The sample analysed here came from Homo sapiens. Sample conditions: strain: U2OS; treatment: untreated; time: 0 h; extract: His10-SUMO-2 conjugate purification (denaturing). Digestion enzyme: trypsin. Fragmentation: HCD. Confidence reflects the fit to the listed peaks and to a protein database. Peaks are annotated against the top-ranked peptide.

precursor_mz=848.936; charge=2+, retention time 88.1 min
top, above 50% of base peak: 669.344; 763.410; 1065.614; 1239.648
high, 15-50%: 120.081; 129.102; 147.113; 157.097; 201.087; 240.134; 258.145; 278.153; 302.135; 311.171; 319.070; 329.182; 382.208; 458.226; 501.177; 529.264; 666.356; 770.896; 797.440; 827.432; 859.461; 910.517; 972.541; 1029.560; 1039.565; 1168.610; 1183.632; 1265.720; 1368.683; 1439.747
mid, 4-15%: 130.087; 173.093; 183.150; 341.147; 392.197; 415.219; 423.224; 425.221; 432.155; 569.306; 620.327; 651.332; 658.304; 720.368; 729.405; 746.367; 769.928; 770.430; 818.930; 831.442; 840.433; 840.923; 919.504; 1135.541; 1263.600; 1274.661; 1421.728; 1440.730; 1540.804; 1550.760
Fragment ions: 120.081 (Imm-F), 129.102 (a1), 130.087 (y1-NH3), 147.113 (y1), 157.097 (b1), 173.093 (internal TA), 201.087 (internal AE), 240.134 (b2-H2O), 258.145 (b2), 278.153 (y2), 302.135 (internal TAE), 311.171 (b3-H2O), 329.182 (b3), 392.197 (internal PFF), 425.221 (y3), 458.226 (b4), 529.264 (b5), 620.327 (y10^2), 658.304 (b6), 669.344 (y5), 720.368 (y12^2), 770.896 (y13^2), 797.440 (y6), 910.517 (y7), 1039.565 (y8), 1168.610 (y9), 1239.648 (y10), 1368.683 (y11), 1421.728 (y12-H2O), 1550.760 (b13)
Sequences that fit:
* (carb)-LTAEAEELKPFFMK	99%
Modifications: carbamylation on the N-terminus; Monoisotopic mass: 1695.8542 Da; Bonds covered: 12 of 13; Measured neutral mass: 1695.857 Da